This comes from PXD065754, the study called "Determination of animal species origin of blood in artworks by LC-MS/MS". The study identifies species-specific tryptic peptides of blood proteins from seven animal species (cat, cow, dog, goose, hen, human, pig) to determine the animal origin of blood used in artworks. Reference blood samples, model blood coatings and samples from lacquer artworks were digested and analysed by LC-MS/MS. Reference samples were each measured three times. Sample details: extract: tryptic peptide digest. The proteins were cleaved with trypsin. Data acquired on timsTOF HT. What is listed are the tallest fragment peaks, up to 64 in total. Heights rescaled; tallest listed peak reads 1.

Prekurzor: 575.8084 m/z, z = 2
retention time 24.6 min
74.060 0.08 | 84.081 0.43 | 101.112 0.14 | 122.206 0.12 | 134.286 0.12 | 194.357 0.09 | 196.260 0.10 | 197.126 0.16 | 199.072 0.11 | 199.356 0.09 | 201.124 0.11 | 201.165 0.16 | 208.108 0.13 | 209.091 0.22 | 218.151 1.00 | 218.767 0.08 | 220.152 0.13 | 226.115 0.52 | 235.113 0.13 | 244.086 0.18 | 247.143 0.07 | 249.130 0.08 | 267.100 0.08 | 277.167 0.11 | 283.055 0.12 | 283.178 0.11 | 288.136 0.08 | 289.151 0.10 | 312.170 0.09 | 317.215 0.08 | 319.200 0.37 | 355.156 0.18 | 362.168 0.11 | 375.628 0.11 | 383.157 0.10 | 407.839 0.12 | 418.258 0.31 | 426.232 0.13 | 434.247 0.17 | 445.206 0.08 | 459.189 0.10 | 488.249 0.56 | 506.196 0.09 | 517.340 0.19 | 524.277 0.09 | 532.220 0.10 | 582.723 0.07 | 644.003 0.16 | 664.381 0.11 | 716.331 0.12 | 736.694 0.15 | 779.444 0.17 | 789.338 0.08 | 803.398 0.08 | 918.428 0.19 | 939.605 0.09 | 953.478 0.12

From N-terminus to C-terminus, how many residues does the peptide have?
The peptide has 10 residues.

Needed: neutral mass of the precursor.
A neutral mass of 1149.602 Da follows from (m/z − 1.00728) × 2.

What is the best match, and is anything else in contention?
KNEDFVVTAK (near certain, 99%)

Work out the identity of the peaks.
  218.151 y2
  319.200 y3
  418.258 y4
  517.340 y5
  779.444 y7
  201.124 y2-NH3
  226.115 b2-NH3
  355.156 b3-NH3
  716.331 b6-NH3
  74.060 imm T
  84.081 imm K-NH3

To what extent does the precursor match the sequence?
Taking 575.8088 as the calculated m/z, the error equals -0.6 ppm.